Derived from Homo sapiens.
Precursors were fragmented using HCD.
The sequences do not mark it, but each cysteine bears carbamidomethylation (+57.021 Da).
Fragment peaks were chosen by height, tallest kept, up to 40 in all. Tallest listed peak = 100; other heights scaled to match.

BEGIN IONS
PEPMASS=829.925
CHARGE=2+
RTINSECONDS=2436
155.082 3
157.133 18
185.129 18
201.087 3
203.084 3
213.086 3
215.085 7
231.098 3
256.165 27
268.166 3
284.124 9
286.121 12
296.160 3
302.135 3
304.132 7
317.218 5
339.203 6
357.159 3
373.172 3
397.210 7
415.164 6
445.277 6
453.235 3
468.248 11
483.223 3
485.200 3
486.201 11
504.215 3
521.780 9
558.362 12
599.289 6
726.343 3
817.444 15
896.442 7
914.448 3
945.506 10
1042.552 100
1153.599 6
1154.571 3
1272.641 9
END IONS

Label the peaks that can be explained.
y3+ +GIK 317.218
y4+ +Q 445.277
y5+ +L 558.362
y8+ +GSD 817.444
y10+ +GA 945.506
y11+ +P 1042.552
y11++ 521.780
y13+ +TE 1272.641
b2+ +AI 185.129
b3+ +A 256.165
y12-NH3+ 1154.571
b6-H2O+ 599.289
a2+ 157.133
int(PG) 155.082
int(AM) 203.084
int(TE-H2O) 213.086
int(TE) 231.098
int(EPG) 284.124
int(AMT-H2O) 286.121
int(AMT) 304.132
int(GSDL) 373.172
int(PGAGSD) 485.200

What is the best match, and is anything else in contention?
AIAMTEPGAGSDLQGIK
Estimated confidence: 0.99

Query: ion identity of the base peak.
The ion at m/z 1042.552 is y11+, corresponding to the last 11 residues (PGAGSDLQGIK), charge 1+.

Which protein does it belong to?
Long-chain specific acyl-CoA dehydrogenase, mitochondrial (ACADL, P28330), residues 169 to 185.

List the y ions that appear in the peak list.
y3, y4, y5, y8, y10, y11 and y13.

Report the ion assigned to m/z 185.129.
m/z 185.129 is labelled b2+, which refers to the first 2 residues (AI), charge 1+.